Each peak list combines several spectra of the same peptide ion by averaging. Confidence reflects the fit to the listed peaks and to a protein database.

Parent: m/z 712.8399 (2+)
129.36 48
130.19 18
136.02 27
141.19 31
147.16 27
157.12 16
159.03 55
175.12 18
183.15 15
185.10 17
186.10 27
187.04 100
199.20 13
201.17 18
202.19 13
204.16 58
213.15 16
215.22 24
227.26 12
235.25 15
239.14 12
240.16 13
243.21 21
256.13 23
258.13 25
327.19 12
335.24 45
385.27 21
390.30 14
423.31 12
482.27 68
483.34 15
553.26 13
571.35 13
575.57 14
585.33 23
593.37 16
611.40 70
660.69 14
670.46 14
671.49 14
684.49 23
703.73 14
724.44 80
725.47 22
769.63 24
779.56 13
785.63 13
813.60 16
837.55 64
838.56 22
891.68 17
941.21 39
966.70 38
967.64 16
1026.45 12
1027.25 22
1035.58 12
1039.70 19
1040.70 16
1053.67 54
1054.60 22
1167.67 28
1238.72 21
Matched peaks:
| m/z | ion |
|---|---|
| 147.16 | y1 |
| 204.16 | y2 |
| 335.24 | y3 |
| 482.27 | y4 |
| 611.40 | y5 |
| 724.44 | y6 |
| 837.55 | y7 |
| 966.70 | y8 |
| 1053.67 | y9 |
| 1167.67 | y10 |
| 1238.72 | y11 |
| 187.04 | b2 |
| 258.13 | b3 |
| 186.10 | y2-H2O |
| 593.37 | y5-H2O |
| 1035.58 | y9-H2O |
| 240.16 | b3-H2O |
| 571.35 | b6-NH3 |
| 159.03 | a2 |
| 483.34 | y4 M+1 |
| 725.47 | y6 M+1 |
| 838.56 | y7 M+1 |
| 967.64 | y8 M+1 |
| 1054.60 | y9 M+1 |
Putative IDs:
1. GEANSELLEFMGK 99%
Theoretical neutral mass: 1423.6653 Da
Share of listed intensity explained: 55%
Residues the ladder does not order: G1-E2

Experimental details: Taxon: Zea mays. Fragmentation mode: HCD. Fragments were measured at unit resolution, so match them within 0.5 m/z.